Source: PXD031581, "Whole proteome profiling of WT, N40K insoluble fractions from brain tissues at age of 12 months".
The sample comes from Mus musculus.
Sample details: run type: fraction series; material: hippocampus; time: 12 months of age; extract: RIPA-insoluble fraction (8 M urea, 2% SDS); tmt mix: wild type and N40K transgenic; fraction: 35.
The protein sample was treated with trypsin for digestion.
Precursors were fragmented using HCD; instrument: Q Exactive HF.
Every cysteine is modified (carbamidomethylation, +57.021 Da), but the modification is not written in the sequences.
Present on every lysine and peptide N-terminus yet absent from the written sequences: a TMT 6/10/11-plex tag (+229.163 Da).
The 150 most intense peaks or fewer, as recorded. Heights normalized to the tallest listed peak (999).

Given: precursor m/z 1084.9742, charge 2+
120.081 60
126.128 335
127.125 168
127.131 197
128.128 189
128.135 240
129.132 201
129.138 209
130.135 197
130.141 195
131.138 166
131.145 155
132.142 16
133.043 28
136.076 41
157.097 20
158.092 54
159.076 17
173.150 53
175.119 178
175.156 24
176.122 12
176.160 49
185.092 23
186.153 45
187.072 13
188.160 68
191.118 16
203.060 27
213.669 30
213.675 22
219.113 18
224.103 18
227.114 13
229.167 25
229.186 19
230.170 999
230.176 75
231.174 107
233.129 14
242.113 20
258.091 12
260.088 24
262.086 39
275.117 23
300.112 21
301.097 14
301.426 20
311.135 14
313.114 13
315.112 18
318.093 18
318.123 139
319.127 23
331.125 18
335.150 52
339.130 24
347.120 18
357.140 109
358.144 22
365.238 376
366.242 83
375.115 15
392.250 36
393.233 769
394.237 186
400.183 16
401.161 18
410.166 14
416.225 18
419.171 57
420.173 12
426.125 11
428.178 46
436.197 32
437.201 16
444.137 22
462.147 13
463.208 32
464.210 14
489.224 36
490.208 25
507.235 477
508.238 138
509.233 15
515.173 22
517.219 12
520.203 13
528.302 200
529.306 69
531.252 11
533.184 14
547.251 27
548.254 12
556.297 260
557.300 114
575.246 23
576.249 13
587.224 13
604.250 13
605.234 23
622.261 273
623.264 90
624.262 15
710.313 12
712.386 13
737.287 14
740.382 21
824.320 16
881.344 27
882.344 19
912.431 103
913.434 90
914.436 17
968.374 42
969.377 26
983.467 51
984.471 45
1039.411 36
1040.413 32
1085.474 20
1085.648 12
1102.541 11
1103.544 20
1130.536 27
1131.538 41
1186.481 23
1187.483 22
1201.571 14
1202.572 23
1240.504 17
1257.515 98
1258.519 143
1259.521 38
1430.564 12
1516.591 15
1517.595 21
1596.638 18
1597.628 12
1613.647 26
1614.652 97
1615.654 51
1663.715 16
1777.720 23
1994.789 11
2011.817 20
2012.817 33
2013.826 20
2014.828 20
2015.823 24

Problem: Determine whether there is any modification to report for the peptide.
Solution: Modifications to report: none.

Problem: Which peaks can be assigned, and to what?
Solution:
230.170 cleaved tag
393.233 b1
507.235 y4
365.238 a1
126.128 reporter ion
622.261 y5
556.297 b2
128.135 reporter ion
129.138 reporter ion
129.132 reporter ion
528.302 a2
127.131 reporter ion
130.135 reporter ion
130.141 reporter ion
128.128 reporter ion
394.237 b1 13C
175.119 y1
127.125 reporter ion
131.138 reporter ion
131.145 reporter ion
1258.519 y12 13C
318.123 y2-NH3
508.238 y4 13C
557.300 b2 13C
357.140 PSGD internal
231.174 cleaved tag 13C
912.431 b6
1257.515 y12
623.264 y5 13C
913.434 b6 13C
366.242 a1 13C
529.306 a2 13C
120.081 Imm-F
419.171 y3-NH3
158.092 y1-NH3
335.150 y2
983.467 b7
428.178 PSGDA internal
984.471 b7 13C
968.374 y9
136.076 Imm-Y
262.086 TC internal
1259.521 y12 13C2
1039.411 y10
489.224 y4-H2O
436.197 y3
1040.413 y10 13C
133.043 Imm-C(cam)
881.344 y8
1130.536 b8
1613.647 y16
969.377 y9 13C
490.208 y4-NH3
260.088 SGD internal
605.234 y5-NH3
575.246 PSGDAF internal
319.127 y2-NH3 13C
1186.481 y11
185.092 PS internal
1187.483 y11 13C
358.144 PSGD internal 13C
1517.595 y15 13C
740.382 b4
242.113 PSG internal
157.097 PS-CO internal
882.344 y8 13C
224.103 PSG-H2O internal
331.125 SGDA internal
318.093 SDD internal
347.120 SGSD internal
219.113 AF internal
914.436 b6 13C2
159.076 AS internal
132.142 reporter ion 13C
437.201 y3 13C
824.320 y7
191.118 AF-CO internal
624.262 y5 13C2
1516.591 y15
375.115 GSDD internal
737.287 y6
1201.571 b9
187.072 DA internal
604.250 y5-H2O
576.249 PSGDAF internal 13C
712.386 a4
420.173 y3-NH3 13C
176.122 y1 13C
1102.541 a8

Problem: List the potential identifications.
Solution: {"YYPSGDAFASGSDDATCR": 0.99}

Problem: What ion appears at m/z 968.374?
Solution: The peak at m/z 968.374 is y9: the last 9 residues (SGSDDATCR), charge 1+.

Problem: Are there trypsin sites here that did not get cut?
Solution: Missed sites: 0.

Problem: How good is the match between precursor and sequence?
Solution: The m/z calculates to 1084.9733, so the error is +0.9 ppm.